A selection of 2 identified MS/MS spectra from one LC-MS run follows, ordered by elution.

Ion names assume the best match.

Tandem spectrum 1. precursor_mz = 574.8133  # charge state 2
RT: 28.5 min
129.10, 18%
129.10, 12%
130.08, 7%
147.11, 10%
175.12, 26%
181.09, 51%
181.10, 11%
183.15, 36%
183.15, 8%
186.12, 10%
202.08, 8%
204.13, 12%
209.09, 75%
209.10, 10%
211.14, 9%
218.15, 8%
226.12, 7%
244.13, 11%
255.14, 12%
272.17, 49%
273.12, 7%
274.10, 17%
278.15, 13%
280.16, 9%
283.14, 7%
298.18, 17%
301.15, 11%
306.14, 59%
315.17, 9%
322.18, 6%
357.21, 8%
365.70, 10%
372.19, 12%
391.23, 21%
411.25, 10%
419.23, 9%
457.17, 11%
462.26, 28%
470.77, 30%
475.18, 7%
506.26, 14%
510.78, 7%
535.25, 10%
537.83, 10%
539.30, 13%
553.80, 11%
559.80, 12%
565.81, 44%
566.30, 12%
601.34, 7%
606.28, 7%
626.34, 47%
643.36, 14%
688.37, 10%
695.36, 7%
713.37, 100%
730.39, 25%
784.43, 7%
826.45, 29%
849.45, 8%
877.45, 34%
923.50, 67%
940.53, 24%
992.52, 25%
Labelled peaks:
y1+: 175.12
y2+: 272.17
y5+: 643.36
y5++: 322.18
y6+: 730.39
y6++: 365.70
y8+: 940.53
y8++: 470.77
b2+: 209.09
b3+: 306.14
b4+: 419.23
b5+: 506.26
b8+: 877.45
y2-NH3+: 255.14
y3-NH3+: 411.25
y4-NH3+: 539.30
y5-NH3+: 626.34
y6-NH3+: 713.37
y7-NH3+: 826.45
y8-NH3+: 923.50
y8-NH3++: 462.26
y9-NH3++: 510.78
a2+: 181.09
a3+: 278.15
a4+: 391.23
a8+: 849.45
precursor-H2O++: 565.81
precursor-NH3++: 566.30
internal-PL: 211.14
internal-PLS-H2O: 280.16
internal-PLS: 298.18
Peptide: (-17.03)-QPPLSSQRPR
Match confidence: high, 99%
Close rivals: none

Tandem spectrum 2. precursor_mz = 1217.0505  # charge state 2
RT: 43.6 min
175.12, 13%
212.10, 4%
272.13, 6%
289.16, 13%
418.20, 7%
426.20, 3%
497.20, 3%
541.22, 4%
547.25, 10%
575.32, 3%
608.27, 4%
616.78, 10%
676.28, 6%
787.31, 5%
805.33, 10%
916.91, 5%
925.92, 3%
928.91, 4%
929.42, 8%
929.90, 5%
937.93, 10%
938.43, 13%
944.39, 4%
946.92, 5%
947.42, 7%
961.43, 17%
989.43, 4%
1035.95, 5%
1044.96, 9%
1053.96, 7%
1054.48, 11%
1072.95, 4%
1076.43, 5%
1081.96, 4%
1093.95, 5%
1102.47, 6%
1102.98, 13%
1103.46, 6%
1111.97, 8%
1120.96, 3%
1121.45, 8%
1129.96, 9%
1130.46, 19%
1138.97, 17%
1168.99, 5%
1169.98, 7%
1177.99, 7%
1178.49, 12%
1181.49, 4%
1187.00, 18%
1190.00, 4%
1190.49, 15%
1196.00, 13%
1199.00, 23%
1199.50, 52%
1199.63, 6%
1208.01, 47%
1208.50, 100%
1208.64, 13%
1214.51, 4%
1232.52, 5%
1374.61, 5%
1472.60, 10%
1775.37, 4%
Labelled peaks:
y1+: 175.12
y2+: 289.16
y3+: 418.20
y4+: 547.25
y5+: 676.28
y6+: 805.33
y7+: 961.43
b2+: 212.10
b4+: 426.20
b5+: 541.22
y2-NH3+: 272.13
y6-H2O+: 787.31
y7-NH3+: 944.39
y15-H2O++: 937.93
y15-NH3++: 938.43
y18-NH3++: 1102.98
Peptide: NPDVDTSFLPDRDREEEENR
Match confidence: high, 99%
Close rivals: none

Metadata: The sample was prepared from Homo sapiens. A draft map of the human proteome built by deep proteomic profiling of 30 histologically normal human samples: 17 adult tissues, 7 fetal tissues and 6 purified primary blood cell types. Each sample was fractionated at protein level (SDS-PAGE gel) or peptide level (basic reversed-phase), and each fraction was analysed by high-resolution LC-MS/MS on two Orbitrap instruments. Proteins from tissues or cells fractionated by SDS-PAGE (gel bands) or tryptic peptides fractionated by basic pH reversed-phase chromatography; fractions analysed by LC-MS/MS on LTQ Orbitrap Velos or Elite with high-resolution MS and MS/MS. Sample conditions: clinical group: histologically normal; time: adult; material: CD8+ T cells; extract: basic reversed-phase peptide fractionation; method: basic reversed-phase fractionation, LTQ Orbitrap Elite; fraction: 21. Proteins were digested with trypsin. Ion dissociation was performed by HCD.